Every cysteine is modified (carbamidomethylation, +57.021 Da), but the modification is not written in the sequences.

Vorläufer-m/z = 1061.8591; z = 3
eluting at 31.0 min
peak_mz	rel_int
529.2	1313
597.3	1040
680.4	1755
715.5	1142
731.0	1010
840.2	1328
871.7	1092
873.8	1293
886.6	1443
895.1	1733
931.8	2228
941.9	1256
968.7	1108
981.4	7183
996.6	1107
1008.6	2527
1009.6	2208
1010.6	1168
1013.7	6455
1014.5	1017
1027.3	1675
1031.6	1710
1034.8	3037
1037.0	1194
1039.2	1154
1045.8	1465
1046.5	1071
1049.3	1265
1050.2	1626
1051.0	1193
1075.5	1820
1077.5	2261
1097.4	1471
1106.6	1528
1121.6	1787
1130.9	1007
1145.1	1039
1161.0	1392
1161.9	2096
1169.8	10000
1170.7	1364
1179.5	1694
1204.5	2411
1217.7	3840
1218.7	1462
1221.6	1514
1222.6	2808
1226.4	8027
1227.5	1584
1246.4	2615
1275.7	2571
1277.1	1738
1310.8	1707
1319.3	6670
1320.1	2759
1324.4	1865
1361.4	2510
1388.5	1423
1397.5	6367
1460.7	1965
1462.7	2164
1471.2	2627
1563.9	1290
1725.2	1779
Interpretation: SGVFGVSVLGQNNHDLVTHFGFQSGHTVDK
P(correct): 99%
Mods: none | Theoretical neutral mass: 3182.5534 Da | Precursor mass error: +0.7 ppm | Share of listed intensity explained: 42% | Bond coverage: 12 of 29
Marked peaks: 1169.8 (y21^2); 1226.4 (y22^2); 1319.3 (y24^2); 1013.7 (b11-H2O or b29^3); 1397.5 (y26^2); 1222.6 (y11); 1471.2 (y27^2); 1275.7 (y23^2); 1204.5 (y11-H2O); 1077.5 (y19^2); 1460.7 (y13); 1075.5 (y10); 680.4 (y12^2 or y18^3); 1031.6 (b11); 1221.6 (b23^2); 871.7 (y8); 731.0 (y13^2)

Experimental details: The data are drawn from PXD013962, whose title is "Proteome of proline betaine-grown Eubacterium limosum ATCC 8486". The sample is from Eubacterium limosum. Anaerobic cultures harvested at OD600 0.45; cryogrinding, RIPA and urea/thiourea lysis, TCA precipitation, trypsin digestion; 2D LC (high-pH C18, 8 fractions, then low-pH C18) on Orbitrap Fusion with CID/ETD ion-trap MS2. The sample: strain: ATCC 8486; material: cells; medium: defined medium with 50 mM proline betaine; treatment: growth substrate proline betaine. The peptides come from proteins digested with trypsin. Note that the instrument was Orbitrap Fusion. Low-resolution MS/MS; allow 0.5 m/z on fragment masses.